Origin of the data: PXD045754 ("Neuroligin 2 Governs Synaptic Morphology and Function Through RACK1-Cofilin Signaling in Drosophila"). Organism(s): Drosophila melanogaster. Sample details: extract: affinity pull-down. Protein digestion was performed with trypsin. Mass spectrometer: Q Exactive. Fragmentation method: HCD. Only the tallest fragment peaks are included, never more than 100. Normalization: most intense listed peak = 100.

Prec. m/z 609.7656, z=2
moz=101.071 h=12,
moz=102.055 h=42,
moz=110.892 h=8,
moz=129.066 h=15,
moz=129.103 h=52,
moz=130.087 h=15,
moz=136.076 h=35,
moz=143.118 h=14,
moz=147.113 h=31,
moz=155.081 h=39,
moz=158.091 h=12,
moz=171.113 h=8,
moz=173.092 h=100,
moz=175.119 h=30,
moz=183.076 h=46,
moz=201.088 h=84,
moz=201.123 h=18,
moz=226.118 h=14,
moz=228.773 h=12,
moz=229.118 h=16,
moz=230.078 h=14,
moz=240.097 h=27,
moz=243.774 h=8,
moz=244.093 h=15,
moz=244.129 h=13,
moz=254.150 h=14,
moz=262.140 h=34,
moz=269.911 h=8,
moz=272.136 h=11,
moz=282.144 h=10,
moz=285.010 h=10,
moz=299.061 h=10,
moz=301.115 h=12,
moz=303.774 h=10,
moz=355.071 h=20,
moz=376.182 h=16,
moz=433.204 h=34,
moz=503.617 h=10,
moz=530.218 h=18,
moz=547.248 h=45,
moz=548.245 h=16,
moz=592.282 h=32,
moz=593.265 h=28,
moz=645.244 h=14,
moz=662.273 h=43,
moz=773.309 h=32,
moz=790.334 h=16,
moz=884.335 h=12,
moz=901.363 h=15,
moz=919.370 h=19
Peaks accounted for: [(147.11, "y1"), (262.14, "y2"), (376.18, "y3"), (433.20, "y4"), (547.25, "y5"), (662.27, "y6"), (790.33, "y7"), (919.37, "y8"), (201.09, "b2"), (129.10, "y1-18"), (130.09, "y1-17"), (244.13, "y2-18"), (530.22, "y5-17"), (645.24, "y6-17"), (773.31, "y7-17"), (901.36, "y8-18"), (183.08, "b2-18"), (282.14, "b3-18"), (102.06, "a1"), (173.09, "a2"), (143.12, "int(AV-28)"), (171.11, "int(AV)"), (201.12, "int(VE-28)"), (229.12, "int(VE)"), (230.08, "int(DN)"), (244.09, "int(QD)"), (101.07, "Q immonium")]
Candidate peptides:
1. EAVEQDNGNDK (prob. 0.99)
PTMs: none
Formula: C47H75N15O23
Monoisotopic mass: 1217.5160 Da
Error: +0.5 ppm
Explained intensity: 66%
Bonds covered: 9 of 10
Source protein: Heat shock protein 23 (Hsp23, P02516)
Organism: Drosophila melanogaster
Order taken from the database: E1-A2